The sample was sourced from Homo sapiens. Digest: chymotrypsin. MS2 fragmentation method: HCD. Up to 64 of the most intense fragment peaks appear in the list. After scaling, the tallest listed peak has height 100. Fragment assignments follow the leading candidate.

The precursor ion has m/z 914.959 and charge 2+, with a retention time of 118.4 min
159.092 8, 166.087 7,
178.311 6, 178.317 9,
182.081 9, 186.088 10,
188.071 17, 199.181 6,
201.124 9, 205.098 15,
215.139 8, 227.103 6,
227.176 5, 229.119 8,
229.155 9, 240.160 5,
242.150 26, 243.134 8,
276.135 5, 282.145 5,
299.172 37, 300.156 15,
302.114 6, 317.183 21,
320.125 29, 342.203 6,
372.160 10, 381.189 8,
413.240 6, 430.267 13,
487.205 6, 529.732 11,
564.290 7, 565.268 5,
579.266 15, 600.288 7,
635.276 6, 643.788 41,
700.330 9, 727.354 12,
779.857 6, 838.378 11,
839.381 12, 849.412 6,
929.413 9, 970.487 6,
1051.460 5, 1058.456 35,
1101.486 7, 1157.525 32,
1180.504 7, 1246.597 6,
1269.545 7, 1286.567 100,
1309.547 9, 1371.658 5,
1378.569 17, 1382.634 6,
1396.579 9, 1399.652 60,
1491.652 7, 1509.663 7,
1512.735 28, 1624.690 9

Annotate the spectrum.
y3 +QGL at 317.183, y4 +I at 430.267, b2 +NA at 186.088, b6 at 564.290, b7 +Y at 727.354, b9 +SD at 929.413, b10 +E at 1058.456, b10^2 at 529.732, b11 +V at 1157.525, b11^2 at 579.266, b12 +E at 1286.567, b12^2 at 643.788, b13 +I at 1399.652, b13^2 at 700.330, b14 +I at 1512.735, b16^2 +QG at 849.412, y3-H2O at 299.172, y3-NH3 at 300.156, y4-NH3 at 413.240, b12-NH3 at 1269.545, b12-NH3^2 at 635.276, b13-NH3 at 1382.634, a13 at 1371.658, II-CO internal at 199.181, EV-CO internal at 201.124, EI-CO internal at 215.139, II internal at 227.176, EV internal at 229.119, IQ internal at 242.150, EI internal at 243.134, VEI internal at 342.203

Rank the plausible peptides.
1) NAGALHYSDEVEIIQGL (prob. 99%)